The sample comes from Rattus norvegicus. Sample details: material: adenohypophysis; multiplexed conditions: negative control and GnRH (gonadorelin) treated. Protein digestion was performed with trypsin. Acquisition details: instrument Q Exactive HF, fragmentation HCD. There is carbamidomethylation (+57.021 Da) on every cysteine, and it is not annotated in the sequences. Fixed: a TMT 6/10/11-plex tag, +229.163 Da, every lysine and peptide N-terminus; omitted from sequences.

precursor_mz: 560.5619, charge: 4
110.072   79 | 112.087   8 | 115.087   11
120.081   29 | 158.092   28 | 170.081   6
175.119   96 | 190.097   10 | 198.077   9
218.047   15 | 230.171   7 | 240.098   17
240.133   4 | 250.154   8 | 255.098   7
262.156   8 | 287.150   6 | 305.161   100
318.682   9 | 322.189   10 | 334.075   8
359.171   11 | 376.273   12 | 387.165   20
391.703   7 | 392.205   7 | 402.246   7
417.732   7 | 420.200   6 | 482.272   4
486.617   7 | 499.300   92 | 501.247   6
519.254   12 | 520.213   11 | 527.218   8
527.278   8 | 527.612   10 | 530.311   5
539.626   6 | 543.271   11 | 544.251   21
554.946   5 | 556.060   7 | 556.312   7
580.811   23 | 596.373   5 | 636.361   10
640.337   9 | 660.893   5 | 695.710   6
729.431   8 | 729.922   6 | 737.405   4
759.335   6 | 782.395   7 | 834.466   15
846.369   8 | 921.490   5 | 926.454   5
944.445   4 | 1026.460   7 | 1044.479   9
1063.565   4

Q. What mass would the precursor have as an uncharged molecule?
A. 2238.218 Da, i.e. (m/z − 1.00728) × 4.

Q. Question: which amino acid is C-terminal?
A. K = lysine.

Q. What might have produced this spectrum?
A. QATHDHEKETEVK
Match confidence: very high, 98%
Competing matches: none

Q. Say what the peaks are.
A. 110.072 imm H, 834.466 y5, 376.273 y1, 729.431 y8²⁺, 556.312 precursor-NH3⁴⁺, 486.617 y8³⁺, 782.395 b5, 556.060 precursor-H2O⁴⁺, 391.703 b5²⁺, 230.171 intact tag, 530.311 b3, 596.373 y6²⁺, 660.893 y7²⁺

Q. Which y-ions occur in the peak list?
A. y1, y5, y6, y7 and y8.

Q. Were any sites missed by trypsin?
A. Cleavage was missed after K8, for a total of 1.

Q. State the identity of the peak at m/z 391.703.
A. The ion b5²⁺ gives the peak at m/z 391.703; it corresponds to the first 5 residues (QATHD), charge 2+.